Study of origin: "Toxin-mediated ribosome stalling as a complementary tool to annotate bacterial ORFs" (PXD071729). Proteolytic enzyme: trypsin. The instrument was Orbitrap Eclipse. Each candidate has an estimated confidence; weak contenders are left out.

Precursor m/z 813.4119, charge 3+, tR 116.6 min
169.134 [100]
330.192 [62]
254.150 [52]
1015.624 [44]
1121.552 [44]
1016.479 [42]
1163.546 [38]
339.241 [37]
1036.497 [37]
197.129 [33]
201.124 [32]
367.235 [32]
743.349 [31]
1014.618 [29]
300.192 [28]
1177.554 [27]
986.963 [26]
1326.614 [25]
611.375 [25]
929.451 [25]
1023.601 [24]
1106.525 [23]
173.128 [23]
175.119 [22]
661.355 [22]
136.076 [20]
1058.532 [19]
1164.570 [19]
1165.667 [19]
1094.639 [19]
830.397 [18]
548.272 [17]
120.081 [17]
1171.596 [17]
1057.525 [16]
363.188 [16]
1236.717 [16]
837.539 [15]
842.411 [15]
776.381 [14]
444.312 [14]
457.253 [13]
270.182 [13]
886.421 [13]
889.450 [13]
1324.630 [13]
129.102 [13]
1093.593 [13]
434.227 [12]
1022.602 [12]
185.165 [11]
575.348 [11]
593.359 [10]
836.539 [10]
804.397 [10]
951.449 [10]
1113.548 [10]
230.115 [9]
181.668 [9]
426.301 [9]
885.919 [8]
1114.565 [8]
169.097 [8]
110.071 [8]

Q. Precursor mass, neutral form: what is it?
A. (m/z − 1.00728) × 3 = 2437.214 Da.

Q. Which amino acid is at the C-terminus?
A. Lysine, written K.

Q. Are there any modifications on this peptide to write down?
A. Yes, carbamidomethylation on C15.

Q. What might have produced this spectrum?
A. PVGIVANQPTHFAGC(+57.02)LDINASEK [98%]

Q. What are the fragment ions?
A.
110.071 → immonium H
120.081 → immonium F
129.102 → y1-H2O
169.134 → a2
197.129 → b2
254.150 → b3
270.182 → internal-VGI
339.241 → a4
363.188 → y3
367.235 → b4
434.227 → y4
548.272 → y5
661.355 → y6
776.381 → y7
830.397 → y15 2+
885.919 → y16-NH3 2+
886.421 → y16-NH3 2+ M+1
951.449 → y17 2+
986.963 → y18 2+
1036.497 → y19 2+
1106.525 → y10
1121.552 → y21 2+
1177.554 → y11
1324.630 → y12

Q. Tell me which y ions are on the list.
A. y3, y4, y5, y6, y7, y10, y11, y12, y15, y17, y18, y19 and y21.

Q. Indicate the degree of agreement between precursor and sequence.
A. Expected m/z 813.4093; deviation +3.2 ppm.